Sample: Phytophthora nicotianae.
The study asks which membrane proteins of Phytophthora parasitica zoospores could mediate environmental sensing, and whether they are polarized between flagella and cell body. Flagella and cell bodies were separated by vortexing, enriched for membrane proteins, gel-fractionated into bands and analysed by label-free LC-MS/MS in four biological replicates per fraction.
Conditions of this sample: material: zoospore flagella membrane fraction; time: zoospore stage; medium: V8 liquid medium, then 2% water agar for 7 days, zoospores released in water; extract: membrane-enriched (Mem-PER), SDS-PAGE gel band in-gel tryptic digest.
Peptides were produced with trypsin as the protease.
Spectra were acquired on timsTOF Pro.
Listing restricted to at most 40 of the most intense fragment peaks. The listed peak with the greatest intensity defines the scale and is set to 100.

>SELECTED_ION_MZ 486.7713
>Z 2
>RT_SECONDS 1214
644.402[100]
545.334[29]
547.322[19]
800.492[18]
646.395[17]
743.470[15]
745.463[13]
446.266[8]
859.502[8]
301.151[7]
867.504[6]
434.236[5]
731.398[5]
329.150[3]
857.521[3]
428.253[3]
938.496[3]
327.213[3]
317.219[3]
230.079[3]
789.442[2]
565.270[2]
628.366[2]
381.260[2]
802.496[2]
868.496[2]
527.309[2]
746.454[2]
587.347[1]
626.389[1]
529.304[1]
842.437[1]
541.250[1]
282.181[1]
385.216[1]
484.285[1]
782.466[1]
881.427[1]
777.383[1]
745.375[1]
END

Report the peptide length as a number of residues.
It has 10 residues.

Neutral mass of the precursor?
Result 971.528 Da; calc: (m/z − 1.00728) × 2.

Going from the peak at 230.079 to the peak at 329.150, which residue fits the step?
A gap of 99.071 fits valine (V), residue mass 99.068.

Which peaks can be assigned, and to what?
b3 = 230.079, a4 = 301.151, y3 = 317.219, b4 = 329.150, y4-H2O = 428.253, y4 = 446.266, y5 = 545.334, y6-H2O = 626.389, y6 = 644.402, y7 = 743.470, y8 = 800.492, y9 = 857.521

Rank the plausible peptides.
DGGVVVEGLK (prob. 0.99)
Probably co-isolated: LNVVLSATR [z=2] - y4 = 434.236, y5 = 547.322, y6 = 646.395, y7 = 745.463, y8 = 859.502